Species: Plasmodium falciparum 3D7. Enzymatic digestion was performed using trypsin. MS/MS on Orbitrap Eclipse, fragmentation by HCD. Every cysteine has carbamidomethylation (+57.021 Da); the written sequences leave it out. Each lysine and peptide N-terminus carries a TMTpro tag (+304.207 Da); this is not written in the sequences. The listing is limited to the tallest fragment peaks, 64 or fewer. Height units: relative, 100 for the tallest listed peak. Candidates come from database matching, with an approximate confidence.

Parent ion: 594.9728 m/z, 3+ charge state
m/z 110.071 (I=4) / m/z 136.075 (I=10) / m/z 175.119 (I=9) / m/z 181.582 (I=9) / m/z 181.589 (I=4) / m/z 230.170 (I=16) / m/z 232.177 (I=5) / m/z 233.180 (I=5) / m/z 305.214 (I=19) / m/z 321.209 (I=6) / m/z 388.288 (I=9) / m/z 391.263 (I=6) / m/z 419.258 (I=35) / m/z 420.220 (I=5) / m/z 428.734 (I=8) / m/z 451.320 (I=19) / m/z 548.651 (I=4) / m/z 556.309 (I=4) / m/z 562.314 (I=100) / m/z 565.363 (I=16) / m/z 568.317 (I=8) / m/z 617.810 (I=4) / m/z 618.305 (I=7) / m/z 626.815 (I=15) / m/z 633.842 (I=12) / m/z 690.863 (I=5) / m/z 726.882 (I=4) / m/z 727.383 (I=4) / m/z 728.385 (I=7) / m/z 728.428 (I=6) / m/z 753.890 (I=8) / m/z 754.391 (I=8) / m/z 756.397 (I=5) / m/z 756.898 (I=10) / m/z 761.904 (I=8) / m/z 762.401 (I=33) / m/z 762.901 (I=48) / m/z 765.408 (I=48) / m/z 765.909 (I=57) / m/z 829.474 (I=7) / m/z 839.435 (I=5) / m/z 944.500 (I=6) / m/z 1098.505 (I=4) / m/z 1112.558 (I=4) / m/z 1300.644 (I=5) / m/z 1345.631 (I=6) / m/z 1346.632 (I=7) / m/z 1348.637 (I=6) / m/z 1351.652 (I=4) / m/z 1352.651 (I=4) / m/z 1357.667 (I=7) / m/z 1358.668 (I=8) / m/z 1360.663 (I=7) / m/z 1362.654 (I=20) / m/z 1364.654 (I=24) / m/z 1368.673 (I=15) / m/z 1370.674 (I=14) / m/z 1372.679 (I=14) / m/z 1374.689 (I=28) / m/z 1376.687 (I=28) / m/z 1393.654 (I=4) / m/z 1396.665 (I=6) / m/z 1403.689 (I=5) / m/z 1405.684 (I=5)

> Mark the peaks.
{"immonium Y": 136.075, "whole tag": 305.214, "a1": 391.263, "b1": 419.258, "b5-H3PO4^2": 428.734, "y1": 451.320, "p-H3PO4^3": 562.314, "y2": 565.363, "b8-H3PO4^2": 617.810, "y8-H3PO4^2": 633.842, "y3": 728.428, "y4": 829.474, "y5": 944.500, "y8-H2O": 1346.632, "y8": 1364.654}

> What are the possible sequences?
NPS[Phospho]RDTYNK (0.99)

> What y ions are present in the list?
y1, y2, y3, y4, y5 and y8.

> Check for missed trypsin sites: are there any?
1 missed, following R4.

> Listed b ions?
b1.

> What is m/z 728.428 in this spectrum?
That peak, m/z 728.428, is y3: the last 3 residues (YNK), charge 1+.